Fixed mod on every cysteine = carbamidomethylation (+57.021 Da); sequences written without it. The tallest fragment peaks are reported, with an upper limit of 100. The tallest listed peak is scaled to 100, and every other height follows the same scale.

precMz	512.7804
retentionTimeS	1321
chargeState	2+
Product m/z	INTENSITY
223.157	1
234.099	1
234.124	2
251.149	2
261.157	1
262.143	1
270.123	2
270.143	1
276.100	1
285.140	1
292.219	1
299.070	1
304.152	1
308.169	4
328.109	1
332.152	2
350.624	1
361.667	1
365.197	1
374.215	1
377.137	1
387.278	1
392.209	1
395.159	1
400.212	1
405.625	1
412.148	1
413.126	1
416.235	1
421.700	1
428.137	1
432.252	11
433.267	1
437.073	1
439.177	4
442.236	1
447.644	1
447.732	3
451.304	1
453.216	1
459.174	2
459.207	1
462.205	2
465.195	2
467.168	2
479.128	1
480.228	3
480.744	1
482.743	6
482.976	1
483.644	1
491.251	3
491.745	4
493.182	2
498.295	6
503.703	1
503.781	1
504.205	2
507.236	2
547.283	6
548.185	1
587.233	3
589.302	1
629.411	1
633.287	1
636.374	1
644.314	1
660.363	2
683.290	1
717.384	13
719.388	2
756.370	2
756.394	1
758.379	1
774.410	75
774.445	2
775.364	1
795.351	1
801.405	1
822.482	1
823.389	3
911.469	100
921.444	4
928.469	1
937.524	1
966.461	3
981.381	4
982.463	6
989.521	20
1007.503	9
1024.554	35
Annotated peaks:
  432.252 y4+
  547.283 y5+ +D
  660.363 y6+ +L
  717.384 y7+ +G
  774.410 y8+ +G
  911.469 y9+ +H
  251.149 b2+ +IH
  308.169 b3+ +G
  365.197 b4+ +G
  756.394 y8-H2O+
  447.732 y9-NH3++
  223.157 a2+
  503.781 parent-H2O++
  1024.554 parent+
Interpretation: IHGGLDSIGR
Reliability: 99%
Theoretical neutral mass: 1023.5461 Da | Intensity explained: 61% | Protein match: Intermediate filament-like cell shape determinant creS (creS, A0A0H3CD98) | Protein positions: 45-54 | Neutral mass: 1023.546 Da | Order taken from the database: S7-R10

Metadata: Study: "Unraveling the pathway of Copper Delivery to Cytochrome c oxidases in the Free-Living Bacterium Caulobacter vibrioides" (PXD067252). Organism of origin: Caulobacter vibrioides NA1000. Experimental condition: strain: NA1000; material: whole cells. Digestion of the proteins employed trypsin. The instrument in this experiment was timsTOF Pro.